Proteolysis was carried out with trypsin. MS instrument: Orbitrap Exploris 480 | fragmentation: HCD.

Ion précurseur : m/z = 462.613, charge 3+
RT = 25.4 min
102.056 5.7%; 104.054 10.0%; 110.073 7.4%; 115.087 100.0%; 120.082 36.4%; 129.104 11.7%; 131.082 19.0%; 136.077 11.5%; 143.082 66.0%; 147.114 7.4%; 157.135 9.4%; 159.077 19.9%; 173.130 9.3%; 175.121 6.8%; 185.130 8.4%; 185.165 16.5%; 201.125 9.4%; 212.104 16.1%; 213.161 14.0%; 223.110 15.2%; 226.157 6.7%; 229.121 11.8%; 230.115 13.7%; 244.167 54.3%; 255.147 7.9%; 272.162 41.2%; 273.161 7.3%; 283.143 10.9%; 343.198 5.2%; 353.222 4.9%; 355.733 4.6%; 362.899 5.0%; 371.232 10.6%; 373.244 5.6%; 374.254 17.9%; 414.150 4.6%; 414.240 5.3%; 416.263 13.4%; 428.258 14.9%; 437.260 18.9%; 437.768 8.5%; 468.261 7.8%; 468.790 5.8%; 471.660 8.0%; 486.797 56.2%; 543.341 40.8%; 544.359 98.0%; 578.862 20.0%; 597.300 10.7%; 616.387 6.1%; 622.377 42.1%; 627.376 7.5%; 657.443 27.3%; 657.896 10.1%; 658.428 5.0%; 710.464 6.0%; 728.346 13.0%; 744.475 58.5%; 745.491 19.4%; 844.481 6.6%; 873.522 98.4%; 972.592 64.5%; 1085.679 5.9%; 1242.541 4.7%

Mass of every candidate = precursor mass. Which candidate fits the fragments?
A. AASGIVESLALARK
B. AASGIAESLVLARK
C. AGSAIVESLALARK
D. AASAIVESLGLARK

Option D, AASAIVESLGLARK.

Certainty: 0.99
Marked peaks:
102.056 → imm E
115.087 → a2
129.104 → y1-H2O
131.082 → internal AS-CO
143.082 → b2
147.114 → y1
157.135 → internal AI-CO
159.077 → internal AS
173.130 → internal SL-CO
185.130 → internal AI
185.165 → internal IV-CO
201.125 → internal SL
212.104 → b3-H2O
213.161 → internal IV
229.121 → internal VE
230.115 → b3
272.162 → internal SAI
283.143 → b4-H2O
343.198 → internal ASAI
371.232 → internal SAIV
374.254 → y3
414.240 → b5
428.258 → y8-H2O²⁺
437.260 → y8²⁺
486.797 → y9²⁺
543.341 → y10²⁺
544.359 → y5
578.862 → y11²⁺
622.377 → y12²⁺
657.443 → y6
657.896 → y13²⁺
744.475 → y7
873.522 → y8
972.592 → y9
1085.679 → y10